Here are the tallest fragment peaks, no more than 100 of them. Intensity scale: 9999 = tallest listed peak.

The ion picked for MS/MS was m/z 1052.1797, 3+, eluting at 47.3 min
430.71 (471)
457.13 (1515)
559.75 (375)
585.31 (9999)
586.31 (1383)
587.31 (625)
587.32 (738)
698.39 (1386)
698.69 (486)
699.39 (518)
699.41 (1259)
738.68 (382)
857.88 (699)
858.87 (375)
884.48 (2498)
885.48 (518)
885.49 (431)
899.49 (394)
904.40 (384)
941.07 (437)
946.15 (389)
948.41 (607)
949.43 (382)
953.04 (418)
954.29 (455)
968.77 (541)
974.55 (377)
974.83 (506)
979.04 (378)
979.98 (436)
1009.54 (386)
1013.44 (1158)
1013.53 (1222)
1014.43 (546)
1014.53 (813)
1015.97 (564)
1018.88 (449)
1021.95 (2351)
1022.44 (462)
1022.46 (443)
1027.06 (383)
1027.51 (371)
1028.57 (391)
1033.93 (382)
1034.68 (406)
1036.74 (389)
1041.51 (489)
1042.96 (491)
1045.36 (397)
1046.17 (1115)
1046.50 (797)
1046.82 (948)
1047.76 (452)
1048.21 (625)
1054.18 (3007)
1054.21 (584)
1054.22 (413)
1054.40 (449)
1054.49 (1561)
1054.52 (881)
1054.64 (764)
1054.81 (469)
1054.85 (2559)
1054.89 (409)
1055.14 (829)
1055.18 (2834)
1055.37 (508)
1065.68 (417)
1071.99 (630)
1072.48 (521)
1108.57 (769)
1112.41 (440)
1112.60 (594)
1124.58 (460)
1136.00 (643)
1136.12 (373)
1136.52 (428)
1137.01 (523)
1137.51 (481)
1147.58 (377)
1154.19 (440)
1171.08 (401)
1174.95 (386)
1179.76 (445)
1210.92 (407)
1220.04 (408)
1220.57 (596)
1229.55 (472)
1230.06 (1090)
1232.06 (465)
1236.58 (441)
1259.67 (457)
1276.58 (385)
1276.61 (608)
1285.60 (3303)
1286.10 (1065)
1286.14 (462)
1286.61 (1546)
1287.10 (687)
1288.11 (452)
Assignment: EVDEQM[Oxidation]LNVQNKNSSYFVEWIPNNIK 90%
Calculated monoisotopic mass: 3153.5077 Da; Mass error: +3.0 ppm; Backbone bonds with an ion: 7 of 25
Peak annotations: 585.31 is y5, 586.31 is y5 isotope, 698.39 is y6, 884.48 is y7, 885.48 is y7 isotope, 1013.53 is y8, 1014.43 is y8 isotope, 1021.95 is b17^2, 1046.17 is parent-H2O^3, 1112.60 is y9, 1147.58 is y19^2, 1259.67 is y10, 1285.60 is b21^2

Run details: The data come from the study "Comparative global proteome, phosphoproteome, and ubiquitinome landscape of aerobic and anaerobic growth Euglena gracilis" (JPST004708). The sample was sourced from Euglena gracilis. The protein sample was treated with trypsin for digestion. Fragment masses are of low resolution, good to about 0.5 m/z.